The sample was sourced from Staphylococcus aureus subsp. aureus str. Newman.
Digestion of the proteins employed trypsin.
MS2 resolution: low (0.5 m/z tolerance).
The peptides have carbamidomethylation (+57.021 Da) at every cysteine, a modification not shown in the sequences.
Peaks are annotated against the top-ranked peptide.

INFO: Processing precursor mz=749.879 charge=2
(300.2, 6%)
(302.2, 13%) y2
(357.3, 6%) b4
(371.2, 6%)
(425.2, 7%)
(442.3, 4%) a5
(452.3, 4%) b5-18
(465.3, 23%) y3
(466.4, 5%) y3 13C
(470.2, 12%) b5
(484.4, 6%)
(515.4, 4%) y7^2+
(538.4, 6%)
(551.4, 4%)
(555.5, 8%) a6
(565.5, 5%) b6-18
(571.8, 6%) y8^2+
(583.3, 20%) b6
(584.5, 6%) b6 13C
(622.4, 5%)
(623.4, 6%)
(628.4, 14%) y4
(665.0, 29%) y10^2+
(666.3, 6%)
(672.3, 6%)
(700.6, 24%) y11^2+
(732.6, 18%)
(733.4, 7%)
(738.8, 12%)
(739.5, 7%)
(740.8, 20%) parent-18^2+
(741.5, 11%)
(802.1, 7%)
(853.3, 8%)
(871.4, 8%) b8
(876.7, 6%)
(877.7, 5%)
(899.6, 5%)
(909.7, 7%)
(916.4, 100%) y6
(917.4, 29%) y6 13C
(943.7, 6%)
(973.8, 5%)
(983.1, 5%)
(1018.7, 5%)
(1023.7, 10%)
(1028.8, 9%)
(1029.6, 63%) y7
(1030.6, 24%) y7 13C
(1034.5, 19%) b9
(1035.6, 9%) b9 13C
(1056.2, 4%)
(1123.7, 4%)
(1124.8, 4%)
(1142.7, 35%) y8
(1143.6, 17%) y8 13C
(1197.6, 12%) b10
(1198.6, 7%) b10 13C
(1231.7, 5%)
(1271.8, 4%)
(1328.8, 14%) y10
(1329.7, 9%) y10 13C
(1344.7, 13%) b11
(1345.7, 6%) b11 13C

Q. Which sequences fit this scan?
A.
- VAGELLCQYYFK[+8.0142] 0.99

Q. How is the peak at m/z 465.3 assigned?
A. You are looking at y3 at m/z 465.3, which corresponds to the last 3 residues (YFK), charge 1+.

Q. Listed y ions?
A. y2, y3, y4, y6, y7, y8, y10 and y11.

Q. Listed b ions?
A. b4, b5, b6, b8, b9, b10 and b11.

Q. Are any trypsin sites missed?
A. Zero.